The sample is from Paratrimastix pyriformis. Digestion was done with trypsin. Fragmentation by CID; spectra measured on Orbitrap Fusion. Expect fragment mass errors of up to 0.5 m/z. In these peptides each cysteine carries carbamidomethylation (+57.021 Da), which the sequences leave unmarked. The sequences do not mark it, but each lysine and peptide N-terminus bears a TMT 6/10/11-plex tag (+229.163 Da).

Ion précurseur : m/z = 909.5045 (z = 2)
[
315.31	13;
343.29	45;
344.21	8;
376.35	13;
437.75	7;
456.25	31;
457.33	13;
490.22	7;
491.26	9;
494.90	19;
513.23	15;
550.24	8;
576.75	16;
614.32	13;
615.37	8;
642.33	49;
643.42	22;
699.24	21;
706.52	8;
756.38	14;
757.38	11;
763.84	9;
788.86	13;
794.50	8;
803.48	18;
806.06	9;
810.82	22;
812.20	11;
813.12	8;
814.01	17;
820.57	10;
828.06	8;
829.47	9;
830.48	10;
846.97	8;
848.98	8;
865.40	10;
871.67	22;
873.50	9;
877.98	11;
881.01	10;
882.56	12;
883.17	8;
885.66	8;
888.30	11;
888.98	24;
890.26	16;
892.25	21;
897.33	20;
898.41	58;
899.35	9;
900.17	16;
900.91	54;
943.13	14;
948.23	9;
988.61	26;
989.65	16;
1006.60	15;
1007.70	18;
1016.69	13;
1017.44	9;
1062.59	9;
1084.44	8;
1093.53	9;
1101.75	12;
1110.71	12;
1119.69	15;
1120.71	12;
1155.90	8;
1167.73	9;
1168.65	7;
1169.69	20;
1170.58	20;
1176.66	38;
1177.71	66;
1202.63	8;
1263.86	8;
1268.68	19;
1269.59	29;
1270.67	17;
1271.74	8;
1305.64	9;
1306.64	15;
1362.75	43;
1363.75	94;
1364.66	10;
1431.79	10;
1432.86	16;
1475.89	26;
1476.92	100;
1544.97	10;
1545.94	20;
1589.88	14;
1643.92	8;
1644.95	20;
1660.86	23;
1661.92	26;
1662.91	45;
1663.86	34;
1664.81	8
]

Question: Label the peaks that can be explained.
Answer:
900.91  parent-H2O++
642.33  b4+
343.29  b1+
1362.75  y12+
1176.66  y10+
456.25  b2+
1475.89  y13+
988.61  b8-H2O+
643.42  b4+ 13C
1169.69  b9+
1268.68  b10+
989.65  b8-H2O+ 13C
1006.60  b8+
1119.69  y9+
513.23  b3+
756.38  b6+
457.33  b2+ 13C
315.31  a1+
1120.71  y9+ 13C
1431.79  b11+
1544.97  b12+
1305.64  y11+
1062.59  y8+
550.24  y4+
794.50  y6-H2O+
1643.92  b13+

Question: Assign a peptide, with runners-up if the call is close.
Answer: LLGEGGYSYVYLVR (very strong)

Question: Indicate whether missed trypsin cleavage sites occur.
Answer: No missed cleavages.

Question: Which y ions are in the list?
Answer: y4, y8, y9, y10, y11, y12 and y13.

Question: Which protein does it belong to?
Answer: non-specific serine/threonine protein kinase (PAPYR_7369, A0ABQ8UGD7), residues 22 to 35.